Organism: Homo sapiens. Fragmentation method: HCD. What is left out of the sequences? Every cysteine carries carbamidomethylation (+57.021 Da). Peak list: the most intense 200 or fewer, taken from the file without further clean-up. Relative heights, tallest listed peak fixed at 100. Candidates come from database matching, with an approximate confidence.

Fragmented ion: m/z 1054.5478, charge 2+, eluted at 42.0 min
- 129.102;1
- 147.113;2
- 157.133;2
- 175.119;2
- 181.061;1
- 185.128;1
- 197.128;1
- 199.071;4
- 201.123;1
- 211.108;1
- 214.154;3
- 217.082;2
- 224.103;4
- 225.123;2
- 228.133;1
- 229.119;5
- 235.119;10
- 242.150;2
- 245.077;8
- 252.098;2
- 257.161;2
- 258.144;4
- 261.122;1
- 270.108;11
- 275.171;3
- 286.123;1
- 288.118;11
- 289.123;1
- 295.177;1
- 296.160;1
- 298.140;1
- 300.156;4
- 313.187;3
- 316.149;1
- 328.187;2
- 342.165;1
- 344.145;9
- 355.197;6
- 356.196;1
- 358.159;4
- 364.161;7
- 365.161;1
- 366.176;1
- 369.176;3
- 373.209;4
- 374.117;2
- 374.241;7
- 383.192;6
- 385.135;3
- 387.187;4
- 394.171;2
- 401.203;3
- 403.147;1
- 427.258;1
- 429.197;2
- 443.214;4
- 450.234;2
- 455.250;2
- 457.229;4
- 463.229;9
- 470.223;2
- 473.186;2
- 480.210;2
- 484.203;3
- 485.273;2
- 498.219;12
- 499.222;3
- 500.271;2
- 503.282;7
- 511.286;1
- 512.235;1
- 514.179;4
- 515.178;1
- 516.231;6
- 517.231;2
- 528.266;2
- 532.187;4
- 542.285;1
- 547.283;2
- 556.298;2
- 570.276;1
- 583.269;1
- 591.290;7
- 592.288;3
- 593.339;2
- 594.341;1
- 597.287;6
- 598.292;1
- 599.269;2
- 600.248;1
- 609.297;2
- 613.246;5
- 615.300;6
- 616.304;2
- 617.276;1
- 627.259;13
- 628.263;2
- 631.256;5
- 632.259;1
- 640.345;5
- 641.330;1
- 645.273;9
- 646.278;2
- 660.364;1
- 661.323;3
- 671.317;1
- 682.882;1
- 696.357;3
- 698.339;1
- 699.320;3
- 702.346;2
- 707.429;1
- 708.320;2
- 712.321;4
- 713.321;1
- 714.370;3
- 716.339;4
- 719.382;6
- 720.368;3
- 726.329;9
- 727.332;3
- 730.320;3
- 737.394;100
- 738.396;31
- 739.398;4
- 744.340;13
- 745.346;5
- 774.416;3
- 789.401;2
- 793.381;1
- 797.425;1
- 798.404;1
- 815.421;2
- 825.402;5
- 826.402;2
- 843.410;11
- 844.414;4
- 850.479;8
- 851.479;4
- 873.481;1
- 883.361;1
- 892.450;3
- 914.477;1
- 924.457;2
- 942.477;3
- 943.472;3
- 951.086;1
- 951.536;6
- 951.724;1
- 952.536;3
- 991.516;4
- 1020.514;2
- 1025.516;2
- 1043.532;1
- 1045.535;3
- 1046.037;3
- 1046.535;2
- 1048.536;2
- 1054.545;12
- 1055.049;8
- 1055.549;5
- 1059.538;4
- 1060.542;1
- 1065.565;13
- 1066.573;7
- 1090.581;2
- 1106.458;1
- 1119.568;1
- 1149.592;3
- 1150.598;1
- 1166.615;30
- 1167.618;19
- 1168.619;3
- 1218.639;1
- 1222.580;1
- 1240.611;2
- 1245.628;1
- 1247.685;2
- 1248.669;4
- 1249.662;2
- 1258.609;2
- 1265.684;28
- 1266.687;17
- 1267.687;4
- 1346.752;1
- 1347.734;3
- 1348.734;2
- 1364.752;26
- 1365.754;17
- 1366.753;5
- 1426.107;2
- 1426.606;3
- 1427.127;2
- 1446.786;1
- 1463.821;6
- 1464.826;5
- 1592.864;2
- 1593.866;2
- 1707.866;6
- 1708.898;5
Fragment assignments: 147.113 = y1 +K, 275.171 = y2 +Q, 374.241 = y3 +V, 503.282 = y4 +E, 640.345 = y5 +H, 737.394 = y6 +P, 850.479 = y7 +I, 1065.565 = y9 +NT, 1166.615 = y10 +T, 1265.684 = y11 +V, 1364.752 = y12 +V, 682.882 = y12++, 1463.821 = y13 +V, 1592.864 = y14 +E, 217.082 = b2 +ES, 288.118 = b3 +A, 401.203 = b4 +I, 516.231 = b5 +D, 645.273 = b6 +E, 744.340 = b7 +V, 843.410 = b8 +V, 942.477 = b9 +V, 1043.532 = b10 +T, 1258.609 = b12 +NT, 129.102 = y1-H2O, 257.161 = y2-H2O, 258.144 = y2-NH3, 485.273 = y4-H2O, 719.382 = y6-H2O, 720.368 = y6-NH3, 1048.536 = y9-NH3, 1149.592 = y10-NH3, 1247.685 = y11-H2O, 1248.669 = y11-NH3, 1346.752 = y12-H2O, 1347.734 = y12-NH3, 1446.786 = y13-NH3, 199.071 = b2-H2O, 270.108 = b3-H2O, 383.192 = b4-H2O, 498.219 = b5-H2O, 627.259 = b6-H2O, 726.329 = b7-H2O, 825.402 = b8-H2O, 1025.516 = b10-H2O, 1240.611 = b12-H2O, 373.209 = a4, 617.276 = a6, 914.477 = a9, 1045.535 = precursor-H2O++, 1054.545 = precursor++, 157.133 = int(AI-CO), 185.128 = int(AI), 201.123 = int(VT), 228.133 = int(VQ), 229.119 = int(ID), 235.119 = int(PH), 245.077 = int(DE), 300.156 = int(AID), 328.187 = int(EVV), 344.145 = int(DEV), 358.159 = int(IDE), 364.161 = int(PHE), 366.176 = int(HEV), 387.187 = int(SAID), 427.258 = int(EVVV), 429.197 = int(AIDE), 443.214 = int(DEVV), 457.229 = int(IDEV), 463.229 = int(PHEV), 591.290 = int(PHEVQ), 289.123 = b3 isotope, 365.161 = int(PHE) isotope, 499.222 = b5-H2O isotope, 517.231 = b5 isotope, 592.288 = int(PHEVQ) isotope, 628.263 = b6-H2O isotope, 646.278 = b6 isotope, 727.332 = b7-H2O isotope, 738.396 = y6 isotope, 739.398 = y6 2nd isotope, 745.346 = b7 isotope, 826.402 = b8-H2O isotope, 844.414 = b8 isotope, 851.479 = y7 isotope, 943.472 = b9 isotope, 1046.037 = precursor-H2O++ isotope, 1046.535 = precursor-H2O++ 2nd isotope, 1055.049 = precursor++ isotope, 1055.549 = precursor++ 2nd isotope, 1066.573 = y9 isotope, 1150.598 = y10-NH3 isotope, 1167.618 = y10 isotope, 1168.619 = y10 2nd isotope, 1249.662 = y11-NH3 isotope, 1266.687 = y11 isotope, 1267.687 = y11 2nd isotope, 1348.734 = y12-NH3 isotope, 1365.754 = y12 isotope, 1366.753 = y12 2nd isotope, 1464.826 = y13 isotope, 1593.866 = y14 isotope
Peptide: ESAIDEVVVTNTIPHEVQK (99%)
Mass error: +0.6 ppm; Bond coverage: 16 of 18; Protein's organism: Homo sapiens; Precursor neutral mass: 2107.081 Da; Residues the ladder does not order: E1-S2, N11-T12